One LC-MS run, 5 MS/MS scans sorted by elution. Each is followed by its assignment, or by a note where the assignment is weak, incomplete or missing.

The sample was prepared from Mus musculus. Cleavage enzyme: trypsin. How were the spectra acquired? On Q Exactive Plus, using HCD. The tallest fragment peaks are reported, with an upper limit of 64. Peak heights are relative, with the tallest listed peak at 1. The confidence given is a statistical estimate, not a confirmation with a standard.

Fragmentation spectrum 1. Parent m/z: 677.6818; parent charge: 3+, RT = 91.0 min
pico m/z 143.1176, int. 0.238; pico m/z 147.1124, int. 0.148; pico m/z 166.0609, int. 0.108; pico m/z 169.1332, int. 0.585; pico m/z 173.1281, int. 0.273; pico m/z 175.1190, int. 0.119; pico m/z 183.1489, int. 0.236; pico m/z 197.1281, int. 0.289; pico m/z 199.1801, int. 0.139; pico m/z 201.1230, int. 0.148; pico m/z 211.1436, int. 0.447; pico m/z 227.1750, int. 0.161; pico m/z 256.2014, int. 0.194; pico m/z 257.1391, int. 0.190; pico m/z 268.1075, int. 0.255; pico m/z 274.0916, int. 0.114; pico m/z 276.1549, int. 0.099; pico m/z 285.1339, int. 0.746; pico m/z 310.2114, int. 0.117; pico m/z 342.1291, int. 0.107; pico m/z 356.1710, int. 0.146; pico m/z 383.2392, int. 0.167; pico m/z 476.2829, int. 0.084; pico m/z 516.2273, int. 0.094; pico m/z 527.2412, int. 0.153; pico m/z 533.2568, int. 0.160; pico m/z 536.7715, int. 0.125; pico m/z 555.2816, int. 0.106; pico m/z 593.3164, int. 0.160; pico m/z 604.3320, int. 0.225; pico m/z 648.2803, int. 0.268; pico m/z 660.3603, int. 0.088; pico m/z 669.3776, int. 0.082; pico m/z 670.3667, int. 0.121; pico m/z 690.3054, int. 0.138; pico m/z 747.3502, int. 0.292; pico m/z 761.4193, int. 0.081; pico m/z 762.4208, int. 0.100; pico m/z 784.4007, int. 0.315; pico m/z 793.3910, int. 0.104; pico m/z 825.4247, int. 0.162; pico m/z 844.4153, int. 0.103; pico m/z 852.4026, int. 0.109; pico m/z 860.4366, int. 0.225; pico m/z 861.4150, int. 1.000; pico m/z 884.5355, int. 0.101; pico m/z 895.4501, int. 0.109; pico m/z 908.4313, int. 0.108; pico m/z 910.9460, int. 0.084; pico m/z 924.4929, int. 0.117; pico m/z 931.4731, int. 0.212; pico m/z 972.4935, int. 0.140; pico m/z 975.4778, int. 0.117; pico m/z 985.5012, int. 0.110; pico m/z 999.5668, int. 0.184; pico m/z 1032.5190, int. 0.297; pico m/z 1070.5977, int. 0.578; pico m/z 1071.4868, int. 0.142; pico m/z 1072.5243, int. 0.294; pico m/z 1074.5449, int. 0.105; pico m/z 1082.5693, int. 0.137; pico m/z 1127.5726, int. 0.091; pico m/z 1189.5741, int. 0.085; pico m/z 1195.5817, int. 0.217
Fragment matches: 147.11 y1 +K, 276.15 y2 +E, 533.26 y4 +QE, 648.28 y5 +D, 747.35 y6 +V, 860.44 y7 +L, 931.47 y8 +A, 1032.52 y9 +T, 1195.58 y10 +Y, 861.42 y14++, 910.95 y15++ +V, 211.14 b2 +IP, 310.21 b3 +V, 516.23 y4-NH3, 852.40 y14-H2O++, 183.15 a2, 342.13 internal PED, 527.24 internal PEDK[Carbamidomethyl], 690.31 internal PEDK[Carbamidomethyl]Y
Ranking: {"IPVPEDK[Carbamidomethyl]YTALVDQEEK": "about even", "IPVPE[Carbamidomethyl]DKYTALVDQEEK": "less likely", "IPVPED[Carbamidomethyl]KYTALVDQEEK": "less likely"}

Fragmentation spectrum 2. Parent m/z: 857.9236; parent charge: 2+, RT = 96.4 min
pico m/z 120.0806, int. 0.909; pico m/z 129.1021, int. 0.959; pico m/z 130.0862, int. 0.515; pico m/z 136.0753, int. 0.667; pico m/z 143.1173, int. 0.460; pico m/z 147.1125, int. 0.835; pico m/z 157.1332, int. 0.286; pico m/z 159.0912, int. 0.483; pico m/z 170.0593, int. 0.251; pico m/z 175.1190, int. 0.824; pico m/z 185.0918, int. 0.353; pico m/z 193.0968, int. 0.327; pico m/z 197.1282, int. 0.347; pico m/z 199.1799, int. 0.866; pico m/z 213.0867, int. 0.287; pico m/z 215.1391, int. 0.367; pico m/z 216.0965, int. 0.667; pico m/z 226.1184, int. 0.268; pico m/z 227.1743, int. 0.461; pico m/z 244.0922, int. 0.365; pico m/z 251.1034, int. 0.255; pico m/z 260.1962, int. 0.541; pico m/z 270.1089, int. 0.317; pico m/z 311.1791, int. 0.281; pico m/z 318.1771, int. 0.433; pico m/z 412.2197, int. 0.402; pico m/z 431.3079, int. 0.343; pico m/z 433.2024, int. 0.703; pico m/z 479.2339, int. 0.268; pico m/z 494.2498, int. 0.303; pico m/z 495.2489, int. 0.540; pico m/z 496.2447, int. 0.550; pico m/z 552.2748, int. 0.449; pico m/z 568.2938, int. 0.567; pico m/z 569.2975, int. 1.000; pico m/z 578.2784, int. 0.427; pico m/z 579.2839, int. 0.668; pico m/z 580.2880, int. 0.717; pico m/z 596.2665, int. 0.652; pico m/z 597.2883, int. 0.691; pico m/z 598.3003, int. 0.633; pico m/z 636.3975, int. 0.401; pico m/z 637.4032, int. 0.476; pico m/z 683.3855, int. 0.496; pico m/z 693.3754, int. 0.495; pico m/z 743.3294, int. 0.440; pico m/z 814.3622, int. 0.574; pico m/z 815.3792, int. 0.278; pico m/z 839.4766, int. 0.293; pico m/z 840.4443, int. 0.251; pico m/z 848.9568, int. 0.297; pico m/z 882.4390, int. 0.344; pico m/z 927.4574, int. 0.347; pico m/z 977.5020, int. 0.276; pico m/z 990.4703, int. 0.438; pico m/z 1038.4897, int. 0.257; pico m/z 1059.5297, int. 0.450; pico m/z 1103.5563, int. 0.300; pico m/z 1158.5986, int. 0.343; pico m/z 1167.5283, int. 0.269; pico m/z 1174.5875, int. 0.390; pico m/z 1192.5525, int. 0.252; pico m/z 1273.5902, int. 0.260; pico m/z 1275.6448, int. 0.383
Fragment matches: 147.11 y1 +K, 260.20 y2 +I, 990.47 y9, 1103.56 y10 +L, 552.27 y10++, 1174.59 y11 +A, 1275.64 y12 +T, 270.11 b3 +GPD, 129.10 y1-H2O, 130.09 y1-NH3, 579.28 y11-NH3++
Ranking: {"GPDGLTALEATDN[Deamidated]QAIK": "about even", "GPDGLTALEATDNQ[Deamidated]AIK": "less likely"}

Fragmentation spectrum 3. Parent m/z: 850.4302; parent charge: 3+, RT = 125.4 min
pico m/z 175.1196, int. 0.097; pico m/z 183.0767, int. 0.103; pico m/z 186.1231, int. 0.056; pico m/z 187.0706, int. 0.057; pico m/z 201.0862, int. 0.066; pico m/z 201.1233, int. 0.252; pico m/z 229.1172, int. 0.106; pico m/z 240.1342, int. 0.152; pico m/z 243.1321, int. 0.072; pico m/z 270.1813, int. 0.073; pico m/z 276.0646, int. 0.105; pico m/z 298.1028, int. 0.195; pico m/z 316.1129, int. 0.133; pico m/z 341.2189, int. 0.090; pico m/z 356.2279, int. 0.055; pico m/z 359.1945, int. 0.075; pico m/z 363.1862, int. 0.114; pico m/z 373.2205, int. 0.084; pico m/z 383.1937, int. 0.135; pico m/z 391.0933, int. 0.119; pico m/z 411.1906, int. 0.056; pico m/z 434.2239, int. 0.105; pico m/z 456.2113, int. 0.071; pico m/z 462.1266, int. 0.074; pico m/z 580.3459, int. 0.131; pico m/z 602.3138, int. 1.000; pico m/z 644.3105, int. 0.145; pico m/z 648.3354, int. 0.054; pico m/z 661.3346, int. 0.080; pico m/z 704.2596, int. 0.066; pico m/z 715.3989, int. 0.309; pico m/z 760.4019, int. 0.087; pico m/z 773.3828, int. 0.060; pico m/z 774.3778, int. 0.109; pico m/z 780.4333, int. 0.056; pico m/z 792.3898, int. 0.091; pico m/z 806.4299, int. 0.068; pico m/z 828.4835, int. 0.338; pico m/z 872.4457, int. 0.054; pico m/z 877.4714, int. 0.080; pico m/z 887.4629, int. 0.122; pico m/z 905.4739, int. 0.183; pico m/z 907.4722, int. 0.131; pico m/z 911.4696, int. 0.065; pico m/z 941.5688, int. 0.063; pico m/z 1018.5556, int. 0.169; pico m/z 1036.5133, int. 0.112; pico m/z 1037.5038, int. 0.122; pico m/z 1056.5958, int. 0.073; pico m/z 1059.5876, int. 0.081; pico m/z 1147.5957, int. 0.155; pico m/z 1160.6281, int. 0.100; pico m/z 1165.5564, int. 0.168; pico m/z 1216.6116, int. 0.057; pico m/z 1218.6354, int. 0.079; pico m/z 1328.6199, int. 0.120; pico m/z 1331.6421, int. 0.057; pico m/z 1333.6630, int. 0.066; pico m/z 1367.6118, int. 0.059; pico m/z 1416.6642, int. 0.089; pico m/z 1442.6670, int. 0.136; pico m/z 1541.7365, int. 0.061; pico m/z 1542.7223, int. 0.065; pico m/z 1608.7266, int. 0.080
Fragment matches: 363.19 y3 +SEK, 434.22 y4 +A, 602.31 y6 +PA, 715.40 y7 +I, 828.48 y8 +L, 941.57 y9 +I, 1056.60 y10 +D, 1216.61 y11 +C[Carbamidomethyl], 1331.64 y12 +D, 356.23 b3 +[Carbamidomethyl]-AKV, 648.34 b5 +YE, 792.39 b7 +GS, 905.47 b8 +I, 1018.56 b9 +L, 1147.60 b10 +E, 1218.64 b11 +A, 1333.66 b12 +D, 1608.73 b14 +C[Carbamidomethyl]D, 240.13 b2-NH3, 774.38 b7-H2O, 887.46 b8-H2O, 877.47 a8, 183.08 internal EA-H2O, 187.07 internal EG, 201.09 internal EA, 201.12 internal SI, 229.12 internal DI, 243.13 internal LE, 276.06 internal DC[Carbamidomethyl], 298.10 internal EAD-H2O, 316.11 internal EAD, 391.09 internal DC[Carbamidomethyl]D, 456.21 internal PAASE, 462.13 internal ADC[Carbamidomethyl]D
Ranking: {"[Carbamidomethyl]-AKVYEGSILEADC[Carbamidomethyl]DILIPAASEK": "about even", "AK[Carbamidomethyl]VYEGSILEADC[Carbamidomethyl]DILIPAASEK": "less likely"}

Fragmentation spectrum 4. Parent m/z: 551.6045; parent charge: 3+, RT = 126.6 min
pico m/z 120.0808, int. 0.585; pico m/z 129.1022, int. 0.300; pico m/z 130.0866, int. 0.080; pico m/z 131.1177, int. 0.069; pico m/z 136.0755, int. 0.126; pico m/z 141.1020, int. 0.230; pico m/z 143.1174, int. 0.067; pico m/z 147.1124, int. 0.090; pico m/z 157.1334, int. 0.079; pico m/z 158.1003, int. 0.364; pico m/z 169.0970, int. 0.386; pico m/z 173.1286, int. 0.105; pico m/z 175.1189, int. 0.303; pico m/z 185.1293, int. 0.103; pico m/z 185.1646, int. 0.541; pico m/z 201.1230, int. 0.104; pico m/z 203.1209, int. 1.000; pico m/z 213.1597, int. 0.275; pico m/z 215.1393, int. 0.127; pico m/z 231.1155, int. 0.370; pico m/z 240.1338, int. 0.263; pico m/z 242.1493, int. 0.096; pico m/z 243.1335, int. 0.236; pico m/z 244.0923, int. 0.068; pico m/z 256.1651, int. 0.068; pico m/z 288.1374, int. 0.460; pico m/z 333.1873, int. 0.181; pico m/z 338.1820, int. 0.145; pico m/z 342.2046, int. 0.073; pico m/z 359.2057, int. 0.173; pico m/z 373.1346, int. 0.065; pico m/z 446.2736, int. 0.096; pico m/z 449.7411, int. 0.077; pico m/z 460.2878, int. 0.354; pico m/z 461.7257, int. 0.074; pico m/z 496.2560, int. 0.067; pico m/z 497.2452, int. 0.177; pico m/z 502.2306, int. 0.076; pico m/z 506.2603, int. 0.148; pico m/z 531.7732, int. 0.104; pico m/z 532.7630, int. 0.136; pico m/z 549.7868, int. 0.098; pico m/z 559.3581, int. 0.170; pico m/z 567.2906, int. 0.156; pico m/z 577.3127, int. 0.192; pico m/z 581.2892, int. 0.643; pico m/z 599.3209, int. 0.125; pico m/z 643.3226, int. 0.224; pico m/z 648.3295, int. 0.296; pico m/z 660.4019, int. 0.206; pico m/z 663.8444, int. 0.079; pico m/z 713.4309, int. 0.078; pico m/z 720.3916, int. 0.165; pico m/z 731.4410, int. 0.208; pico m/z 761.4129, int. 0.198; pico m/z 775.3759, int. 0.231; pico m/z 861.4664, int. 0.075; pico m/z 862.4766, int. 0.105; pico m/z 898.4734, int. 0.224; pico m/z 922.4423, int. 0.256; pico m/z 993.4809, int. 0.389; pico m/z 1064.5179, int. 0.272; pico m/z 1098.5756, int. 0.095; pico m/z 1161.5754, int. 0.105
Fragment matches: 175.12 y1 +R, 446.27 y4 +GTL, 577.31 y5 +M, 1064.52 y10, 532.76 y10++, 1161.58 y11 +P, 581.29 y11++, 120.08 imm. F
Ranking: {"FITEPEGATEMGTLR isolated at M+1": "about even"}

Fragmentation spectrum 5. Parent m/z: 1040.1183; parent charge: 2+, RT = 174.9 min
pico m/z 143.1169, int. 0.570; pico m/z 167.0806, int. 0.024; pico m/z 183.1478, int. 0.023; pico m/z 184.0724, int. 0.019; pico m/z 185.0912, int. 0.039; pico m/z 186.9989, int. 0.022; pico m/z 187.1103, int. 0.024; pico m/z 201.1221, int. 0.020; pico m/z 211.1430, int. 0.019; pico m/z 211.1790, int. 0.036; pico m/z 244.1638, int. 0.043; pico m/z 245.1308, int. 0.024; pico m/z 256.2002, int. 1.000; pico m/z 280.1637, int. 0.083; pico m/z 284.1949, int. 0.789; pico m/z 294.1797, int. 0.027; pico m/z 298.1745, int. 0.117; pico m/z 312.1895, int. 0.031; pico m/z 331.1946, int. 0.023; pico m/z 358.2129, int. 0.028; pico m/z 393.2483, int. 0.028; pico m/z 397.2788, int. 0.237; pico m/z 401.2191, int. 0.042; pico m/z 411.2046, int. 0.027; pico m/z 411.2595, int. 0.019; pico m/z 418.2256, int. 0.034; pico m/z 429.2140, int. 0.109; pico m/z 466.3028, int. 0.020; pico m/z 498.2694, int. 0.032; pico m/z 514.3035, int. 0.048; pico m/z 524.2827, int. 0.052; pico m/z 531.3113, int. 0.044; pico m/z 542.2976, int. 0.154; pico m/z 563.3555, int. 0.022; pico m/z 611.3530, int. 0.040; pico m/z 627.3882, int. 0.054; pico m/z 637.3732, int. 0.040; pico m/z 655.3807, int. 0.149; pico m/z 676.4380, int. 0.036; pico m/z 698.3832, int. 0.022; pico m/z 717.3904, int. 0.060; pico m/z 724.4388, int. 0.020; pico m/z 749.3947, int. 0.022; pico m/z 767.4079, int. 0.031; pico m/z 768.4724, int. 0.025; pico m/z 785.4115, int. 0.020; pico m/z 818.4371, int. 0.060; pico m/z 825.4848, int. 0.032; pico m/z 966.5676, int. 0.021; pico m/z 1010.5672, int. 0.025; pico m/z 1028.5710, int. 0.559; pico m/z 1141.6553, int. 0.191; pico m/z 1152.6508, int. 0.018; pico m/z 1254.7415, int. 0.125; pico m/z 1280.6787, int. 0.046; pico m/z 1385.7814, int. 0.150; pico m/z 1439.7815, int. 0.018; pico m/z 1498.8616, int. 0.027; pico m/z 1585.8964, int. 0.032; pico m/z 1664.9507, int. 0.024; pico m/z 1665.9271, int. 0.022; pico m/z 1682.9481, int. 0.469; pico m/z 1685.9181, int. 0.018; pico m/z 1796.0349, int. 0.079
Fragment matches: 244.16 y2 +PK, 331.19 y3 +S, 418.23 y4 +S, 531.31 y5 +L, 717.39 y6 +W, 818.44 y7 +T, 1028.57 y9 +PL, 1141.66 y10 +L, 1254.74 y11 +L, 1385.78 y12 +M, 1498.86 y13 +L, 1585.90 y14 +S, 1682.95 y15 +P, 1796.03 y16 +L, 284.19 b2 +[Carbamidomethyl]-II, 397.28 b3 +L, 825.48 b7, 1010.57 y9-H2O, 1664.95 y15-H2O, 1665.93 y15-NH3, 563.36 b5-H2O, 676.44 b6-H2O, 143.12 a1, 256.20 a2, 167.08 internal PS-H2O, 183.15 internal LP-CO, 185.09 internal PS, 201.12 internal SL, 211.14 internal LP, 245.13 internal LM, 280.16 internal LPS-H2O, 294.18 internal PLT-H2O, 298.17 internal LPS, 312.19 internal PLT, 358.21 internal LML, 401.22 internal LTW, 411.26 internal ILPS, 429.21 internal PSLM, 498.27 internal PLTW, 514.30 internal LTWL, 542.30 internal PSLML, 611.35 internal PLTWL, 655.38 internal PSLMLL, 698.38 internal PLTWLS
Ranking: {"[Carbamidomethyl]-IILPSLMLLPLTWLSSPK": "more likely than not"}